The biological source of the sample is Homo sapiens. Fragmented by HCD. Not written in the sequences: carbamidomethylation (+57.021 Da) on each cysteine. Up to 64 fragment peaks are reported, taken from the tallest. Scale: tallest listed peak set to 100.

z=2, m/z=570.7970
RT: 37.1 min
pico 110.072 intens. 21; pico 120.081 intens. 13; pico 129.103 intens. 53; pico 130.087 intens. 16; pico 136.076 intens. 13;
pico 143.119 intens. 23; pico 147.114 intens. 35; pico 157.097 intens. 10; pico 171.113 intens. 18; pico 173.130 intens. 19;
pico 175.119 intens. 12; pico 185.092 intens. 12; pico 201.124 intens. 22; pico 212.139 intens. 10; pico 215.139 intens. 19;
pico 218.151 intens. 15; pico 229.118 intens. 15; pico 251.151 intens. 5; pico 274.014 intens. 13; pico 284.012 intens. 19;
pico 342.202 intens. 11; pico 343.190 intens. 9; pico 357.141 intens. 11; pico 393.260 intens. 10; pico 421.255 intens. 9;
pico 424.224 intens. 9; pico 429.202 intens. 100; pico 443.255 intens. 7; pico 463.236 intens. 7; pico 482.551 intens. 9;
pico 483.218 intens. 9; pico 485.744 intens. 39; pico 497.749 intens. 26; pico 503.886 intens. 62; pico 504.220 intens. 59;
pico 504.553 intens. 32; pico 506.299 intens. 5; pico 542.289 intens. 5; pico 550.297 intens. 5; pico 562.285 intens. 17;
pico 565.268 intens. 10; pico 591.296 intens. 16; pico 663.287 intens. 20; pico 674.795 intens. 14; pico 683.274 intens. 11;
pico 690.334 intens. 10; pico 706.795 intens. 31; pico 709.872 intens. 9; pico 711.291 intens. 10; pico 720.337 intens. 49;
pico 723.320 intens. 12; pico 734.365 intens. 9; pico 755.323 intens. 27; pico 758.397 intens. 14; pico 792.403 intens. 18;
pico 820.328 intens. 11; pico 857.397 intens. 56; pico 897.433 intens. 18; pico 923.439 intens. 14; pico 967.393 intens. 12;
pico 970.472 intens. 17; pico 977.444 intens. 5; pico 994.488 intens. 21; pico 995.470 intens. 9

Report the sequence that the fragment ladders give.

Precursor at m/z 570.7970 and 2+, hence neutral mass 1139.579 Da.

From a start of water plus a proton (19.018), the y ions read from the C-terminal end:
y1 147.114: +128.096 = K
y2 218.151: +71.037 = A
y4 463.236: +245.085 = a gap, perhaps M + N
y5 591.296: +128.060 = Q
y6 720.337: +129.041 = E
y7 857.397: +137.060 = H
y8 970.472: +113.075 = L/I
From: last y ion; to: whole peptide (MH+); difference: 170.11 = a gap, perhaps A + V, or G + L/I

With a proton (1.007) as the starting point, the b ladder from the N-terminus reads:
b2 171.113: +170.106 = a gap, perhaps A + V, or G + L/I
b4 421.255: +250.142 = a gap, perhaps H + L/I
b5 550.297: +129.042 = E
b7 792.403: +242.106 = a gap, perhaps N + Q
b8 923.439: +131.036 = M
b9 994.488: +71.049 = A
Subtracting water and the last b ion from MH+: 128.09 = K

Joining the ladders at b 792.403 and y 463.236: 114.04 = N

Sequence with mass gaps: <gap 170.106>LHEQNMAK. Leu and Ile weigh the same, so both are written L.

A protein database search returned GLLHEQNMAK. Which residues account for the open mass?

Gap 170.106 -> GL (170.106)
Calculated mass 1139.576 Da; observed 1139.579 Da.

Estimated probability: 0.99
Fragment ions: 110.072 immonium H | 129.103 y1-H2O | 130.087 y1-NH3 | 143.119 a2 | 147.114 y1 | 171.113 b2 | 201.124 y2-NH3 | 218.151 y2 | 251.151 LH internal | 393.260 a4 | 421.255 b4 | 429.202 y7++ | 463.236 y4 | 485.744 y8++ | 497.749 b9++ | 542.289 y9++ | 550.297 b5 | 562.285 precursor-NH3++ | 591.296 y5 | 720.337 y6 | 792.403 b7 | 857.397 y7 | 923.439 b8 | 970.472 y8 | 994.488 b9